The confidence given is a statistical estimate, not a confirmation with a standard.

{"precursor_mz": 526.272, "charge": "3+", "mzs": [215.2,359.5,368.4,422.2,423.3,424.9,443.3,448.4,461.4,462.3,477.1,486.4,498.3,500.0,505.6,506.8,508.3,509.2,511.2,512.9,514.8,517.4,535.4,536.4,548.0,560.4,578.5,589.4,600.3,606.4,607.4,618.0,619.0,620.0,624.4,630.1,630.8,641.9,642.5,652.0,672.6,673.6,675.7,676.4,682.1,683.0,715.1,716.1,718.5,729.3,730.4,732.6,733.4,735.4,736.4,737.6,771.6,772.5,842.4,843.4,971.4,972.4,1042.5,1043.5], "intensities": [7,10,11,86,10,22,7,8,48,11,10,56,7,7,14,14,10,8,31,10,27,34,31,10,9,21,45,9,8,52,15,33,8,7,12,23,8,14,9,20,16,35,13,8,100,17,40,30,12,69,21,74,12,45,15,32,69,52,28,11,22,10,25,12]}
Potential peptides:
1) LLDEEEIEALFQK | 0.90
Calculated mass: 1575.8032 Da
Intensity explained: 50%
Bonds covered: 9 of 12
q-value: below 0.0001
Precursor neutral mass: 1575.794 Da
Residues the ladder does not order: D3-E5, Q12-K13
Explained peaks:
m/z 422.2: y_3
m/z 535.4: y_4
m/z 606.4: y_5
m/z 735.4: y_6
m/z 368.4: y_6^2
m/z 424.9: y_7^2
m/z 675.7: y_11^2
m/z 732.6: y_12^2
m/z 600.3: b_5
m/z 729.3: b_6
m/z 842.4: b_7
m/z 971.4: b_8
m/z 486.4: b_8^2
m/z 1042.5: b_9
m/z 578.5: b_10^2
m/z 652.0: b_11^2
m/z 517.4: y_4-18
m/z 589.4: y_5-17
m/z 512.9: b_9-18^2
m/z 443.3: a_4
m/z 423.3: y_3 iso1
m/z 536.4: y_4 iso1
m/z 607.4: y_5 iso1
m/z 730.4: b_6 iso1
m/z 736.4: y_6 iso1
m/z 843.4: b_7 iso1
m/z 972.4: b_8 iso1
m/z 1043.5: b_9 iso1

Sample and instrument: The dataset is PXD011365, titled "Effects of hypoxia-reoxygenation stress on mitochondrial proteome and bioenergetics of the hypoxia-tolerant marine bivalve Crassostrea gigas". Biological source: Magallana gigas. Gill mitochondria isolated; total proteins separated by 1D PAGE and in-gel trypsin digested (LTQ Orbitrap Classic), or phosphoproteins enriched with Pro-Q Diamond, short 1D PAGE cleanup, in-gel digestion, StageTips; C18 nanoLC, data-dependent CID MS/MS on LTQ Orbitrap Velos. Sample conditions: material: gill mitochondria; extract: phosphoprotein-enriched mitochondrial proteins. Digestion protease: trypsin. Fragment masses are of low resolution, good to about 0.5 m/z.